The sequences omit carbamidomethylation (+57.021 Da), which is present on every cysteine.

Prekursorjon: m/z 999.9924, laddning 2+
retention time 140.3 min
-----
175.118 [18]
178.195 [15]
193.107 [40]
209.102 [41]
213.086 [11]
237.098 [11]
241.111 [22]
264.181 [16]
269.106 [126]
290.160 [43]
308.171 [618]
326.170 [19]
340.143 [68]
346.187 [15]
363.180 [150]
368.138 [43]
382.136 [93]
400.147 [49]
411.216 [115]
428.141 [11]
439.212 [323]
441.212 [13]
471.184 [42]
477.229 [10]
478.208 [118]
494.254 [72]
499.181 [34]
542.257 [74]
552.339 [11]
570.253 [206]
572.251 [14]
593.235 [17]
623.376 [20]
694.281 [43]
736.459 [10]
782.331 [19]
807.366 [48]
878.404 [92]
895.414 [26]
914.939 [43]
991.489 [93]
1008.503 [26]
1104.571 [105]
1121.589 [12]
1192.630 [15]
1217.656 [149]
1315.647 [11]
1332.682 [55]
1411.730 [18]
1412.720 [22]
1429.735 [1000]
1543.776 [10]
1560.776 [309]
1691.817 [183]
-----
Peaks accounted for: 175.118 -> y1, 209.102 -> AH internal, 213.086 -> PD internal, 241.111 -> HM-CO internal, 269.106 -> HM internal, 290.160 -> b3-H2O, 308.171 -> b3, 326.170 -> PDI internal, 340.143 -> AHM internal, 363.180 -> y3, 400.147 -> HMM internal, 411.216 -> a4, 439.212 -> b4, 471.184 -> AHMM internal, 478.208 -> y4, 542.257 -> a5, 552.339 -> PDILL internal, 570.253 -> b5, 593.235 -> y5, 623.376 -> PDILLA internal, 694.281 -> y6, 782.331 -> b7, 807.366 -> y7, 878.404 -> y8, 895.414 -> b8, 914.939 -> y16²⁺, 991.489 -> y9, 1008.503 -> b9, 1104.571 -> y10, 1121.589 -> b10, 1192.630 -> b11, 1217.656 -> y11, 1315.647 -> y12-NH3, 1332.682 -> y12, 1411.730 -> y13-H2O, 1412.720 -> y13-NH3, 1429.735 -> y13, 1560.776 -> y14, 1691.817 -> y15
Best match: VAHMMPDILLALTDDMGR - confident
Modifications: none | Elemental formula: C85H143N23O26S3 | Calculated mass: 1997.9737 Da | Precursor error: -1.7 ppm | Bonds covered: 15 of 17 | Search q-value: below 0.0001 | Protein: Lecithin retinol acyltransferase (LRAT, O95237) | Position in protein: 70-87 | Species: Homo sapiens | Residues whose order the peaks leave open: V1-A2, M16-G17

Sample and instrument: The biological source of the sample is Homo sapiens. Experimental condition: material: retinal pigment epithelium, organelle-enriched fraction; clinical group: early AMD (Minnesota Grading System stage 2). The digest was prepared with trypsin. What were the spectra measured on? Orbitrap Fusion Lumos.